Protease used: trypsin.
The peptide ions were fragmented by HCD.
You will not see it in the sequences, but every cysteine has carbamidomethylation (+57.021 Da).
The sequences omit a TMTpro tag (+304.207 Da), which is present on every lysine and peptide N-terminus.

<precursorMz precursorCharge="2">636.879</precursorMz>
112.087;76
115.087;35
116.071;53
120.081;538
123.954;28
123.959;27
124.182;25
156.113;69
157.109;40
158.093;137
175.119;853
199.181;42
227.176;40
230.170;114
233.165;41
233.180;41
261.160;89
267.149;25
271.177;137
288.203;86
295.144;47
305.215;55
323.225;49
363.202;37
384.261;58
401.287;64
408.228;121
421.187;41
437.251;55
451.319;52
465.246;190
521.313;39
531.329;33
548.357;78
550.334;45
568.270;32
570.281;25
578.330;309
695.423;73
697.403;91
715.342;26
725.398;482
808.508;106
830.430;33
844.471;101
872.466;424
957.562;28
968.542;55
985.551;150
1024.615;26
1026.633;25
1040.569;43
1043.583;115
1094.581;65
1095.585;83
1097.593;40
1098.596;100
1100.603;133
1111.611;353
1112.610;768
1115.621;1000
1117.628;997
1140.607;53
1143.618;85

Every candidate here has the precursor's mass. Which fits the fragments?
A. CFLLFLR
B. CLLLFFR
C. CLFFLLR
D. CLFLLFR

The peptide is CLFFLLR (C).

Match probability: 99%
Peak identities:
mz,ion
175.119,y1
288.203,y2
401.287,y3
548.357,y4
695.423,y5
808.508,y6
465.246,b1
578.330,b2
725.398,b3
872.466,b4
985.551,b5
157.109,y1-H2O
158.093,y1-NH3
271.177,y2-NH3
384.261,y3-NH3
531.329,y4-NH3
437.251,a1
550.334,a2
697.403,a3
844.471,a4
199.181,int(LL-CO)
227.176,int(LL)
233.165,int(LF-CO)
261.160,int(LF)
267.149,int(FF-CO)
295.144,int(FF)
408.228,int(LFF)
521.313,int(LFFL)
112.087,imm R-NH3
120.081,imm F
305.215,cleaved tag